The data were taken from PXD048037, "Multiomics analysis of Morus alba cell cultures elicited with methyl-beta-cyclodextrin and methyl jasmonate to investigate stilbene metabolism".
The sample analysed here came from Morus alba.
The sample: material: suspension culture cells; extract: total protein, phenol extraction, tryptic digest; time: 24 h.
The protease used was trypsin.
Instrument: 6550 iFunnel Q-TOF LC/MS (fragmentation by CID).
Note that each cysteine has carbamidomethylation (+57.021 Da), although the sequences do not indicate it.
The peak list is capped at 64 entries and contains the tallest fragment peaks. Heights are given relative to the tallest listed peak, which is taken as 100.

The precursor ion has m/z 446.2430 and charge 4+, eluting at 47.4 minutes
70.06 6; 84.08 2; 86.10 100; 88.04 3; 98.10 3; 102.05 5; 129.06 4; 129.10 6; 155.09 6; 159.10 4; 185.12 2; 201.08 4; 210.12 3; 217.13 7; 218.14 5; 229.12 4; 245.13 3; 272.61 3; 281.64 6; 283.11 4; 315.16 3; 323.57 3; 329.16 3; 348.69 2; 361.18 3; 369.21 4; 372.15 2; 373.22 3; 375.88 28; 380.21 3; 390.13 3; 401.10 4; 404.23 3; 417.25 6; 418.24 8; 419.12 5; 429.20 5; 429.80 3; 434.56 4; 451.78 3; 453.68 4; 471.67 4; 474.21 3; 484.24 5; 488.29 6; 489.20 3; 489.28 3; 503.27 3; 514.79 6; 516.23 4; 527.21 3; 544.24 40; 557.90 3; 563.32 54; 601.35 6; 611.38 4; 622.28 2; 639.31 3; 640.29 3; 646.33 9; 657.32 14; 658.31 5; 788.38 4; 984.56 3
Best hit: KGENDLPGLTDIEKPR
Certainty: probable
Modifications: none
Elemental formula: C76H128N22O27
Monoisotopic mass: 1780.9319 Da
Precursor error: +6.1 ppm
Intensity explained: 62%
Backbone bonds with an ion: 5 of 15
Labelled peaks:
70.06 6 = imm(P); 84.08 2 = imm(K-NH3); 86.10 100 = imm(L/I); 88.04 3 = imm(D); 98.10 3 = ?; 102.05 5 = imm(E); 129.06 4 = ?; 129.10 6 = ?; 155.09 6 = ?; 159.10 4 = ?; 185.12 2 = ?; 201.08 4 = ?; 210.12 3 = ?; 217.13 7 = ?; 218.14 5 = ?; 229.12 4 = internal-DL; 245.13 3 = ?; 272.61 3 = ?; 281.64 6 = ?; 283.11 4 = ?; 315.16 3 = b3; 323.57 3 = ?; 329.16 3 = b6++; 348.69 2 = ?; 361.18 3 = ?; 369.21 4 = internal-PGLT; 372.15 2 = ?; 373.22 3 = ?; 375.88 28 = y10+++; 380.21 3 = ?; 390.13 3 = ?; 401.10 4 = ?; 404.23 3 = ?; 417.25 6 = ?; 418.24 8 = ?; 419.12 5 = ?; 429.20 5 = b4; 429.80 3 = ?; 434.56 4 = ?; 451.78 3 = ?; 453.68 4 = ?; 471.67 4 = ?; 474.21 3 = ?; 484.24 5 = internal-PGLTD; 488.29 6 = ?; 489.20 3 = ?; 489.28 3 = ?; 503.27 3 = ?; 514.79 6 = y9++; 516.23 4 = ?; 527.21 3 = b5-NH3; 544.24 40 = b5; 557.90 3 = ?; 563.32 54 = y10++; 601.35 6 = ?; 611.38 4 = ?; 622.28 2 = ?; 639.31 3 = b6-H2O; 640.29 3 = b6-NH3; 646.33 9 = ?; 657.32 14 = b6; 658.31 5 = ?; 788.38 4 = ?; 984.56 3 = ?